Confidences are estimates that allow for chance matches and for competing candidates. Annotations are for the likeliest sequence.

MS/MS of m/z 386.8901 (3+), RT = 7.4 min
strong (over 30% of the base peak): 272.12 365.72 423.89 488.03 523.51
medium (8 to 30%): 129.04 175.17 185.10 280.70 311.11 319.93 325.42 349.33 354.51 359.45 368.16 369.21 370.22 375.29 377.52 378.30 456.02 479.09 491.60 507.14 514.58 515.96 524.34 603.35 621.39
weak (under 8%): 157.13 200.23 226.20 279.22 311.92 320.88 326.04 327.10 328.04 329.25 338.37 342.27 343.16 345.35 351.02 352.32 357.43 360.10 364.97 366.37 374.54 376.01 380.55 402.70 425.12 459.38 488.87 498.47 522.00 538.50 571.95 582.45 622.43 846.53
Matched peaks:
m/z 621.39: y5
m/z 311.11: y5^2
m/z 375.29: y6^2 +K
m/z 846.53: y7 +P
m/z 423.89: y7^2
m/z 488.03: y8^2 +K
m/z 523.51: y9^2 +A
m/z 349.33: y9^3
m/z 185.10: b2 +IA
m/z 538.50: b5 +KPK
m/z 129.04: y1-18
m/z 507.14: b9^2 or y4-17
m/z 622.43: y5 13C
Interpretation: IAKPKPETM(+15.99)K 99%
PTMs: oxidation on M9 | Molecular formula: C51H91N13O15S | Monoisotopic mass: 1157.6478 Da | Intensity explained: 41% | Measured neutral mass: 1157.648 Da

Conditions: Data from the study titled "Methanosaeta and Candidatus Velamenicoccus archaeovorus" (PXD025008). Recorded for this sample: run type: fraction series; organism: Methanosaeta and Candidatus Velamenicoccus archaeovorus (enrichment culture); material: cells; medium: methanogenic medium with limonene as carbon source; extract: 10 000 S pellet (10kS cells); fraction: gel slice 04. Cleaved with trypsin. Which instrument and fragmentation? LTQ Orbitrap Velos and CID. Fragments were measured at unit resolution, so match them within 0.5 m/z.